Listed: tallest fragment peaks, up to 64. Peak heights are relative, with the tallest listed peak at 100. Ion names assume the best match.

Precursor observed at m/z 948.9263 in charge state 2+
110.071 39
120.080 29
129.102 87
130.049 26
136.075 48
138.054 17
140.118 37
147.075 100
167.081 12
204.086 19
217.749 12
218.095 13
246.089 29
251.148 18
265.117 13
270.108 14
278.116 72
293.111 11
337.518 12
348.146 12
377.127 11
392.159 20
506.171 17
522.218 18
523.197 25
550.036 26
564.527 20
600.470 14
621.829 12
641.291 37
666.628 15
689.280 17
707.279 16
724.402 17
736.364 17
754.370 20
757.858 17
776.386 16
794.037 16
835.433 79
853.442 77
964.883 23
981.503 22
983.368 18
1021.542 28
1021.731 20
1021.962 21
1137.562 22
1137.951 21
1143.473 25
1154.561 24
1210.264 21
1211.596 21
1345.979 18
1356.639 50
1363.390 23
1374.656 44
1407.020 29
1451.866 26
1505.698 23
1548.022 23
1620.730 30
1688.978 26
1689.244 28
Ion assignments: 130.05 y1-NH3, 136.08 Y immonium, 147.08 y1, 218.10 int MN-CO, 246.09 int MN, 265.12 a2, 278.12 y2, 293.11 b2, 377.13 int MNM, 392.16 y3, 506.17 y4-NH3, 523.20 y4, 641.29 b5, 736.36 b6-H2O, 754.37 b6, 835.43 b7-H2O, 853.44 b7, 1021.54 b9-H2O, 1137.56 b10-NH3, 1143.47 y10, 1154.56 b10, 1211.60 b11, 1356.64 b12-H2O, 1374.66 b12, 1505.70 b13
Best hit: EYKGYLVSVDGYMNMQ (0.99)
Calculated mass: 1895.8434 Da | Precursor error: -2.8 ppm | Share of listed intensity explained: 50% | Backbone bonds with an ion: 10 of 15 | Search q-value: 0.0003 | Protein's organism: Bos taurus | Neutral mass: 1895.838 Da

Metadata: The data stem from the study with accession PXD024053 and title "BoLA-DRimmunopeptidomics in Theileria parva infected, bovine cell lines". The sample derives from Bos taurus. No enzymatic digestion preceded the measurement of these peptides.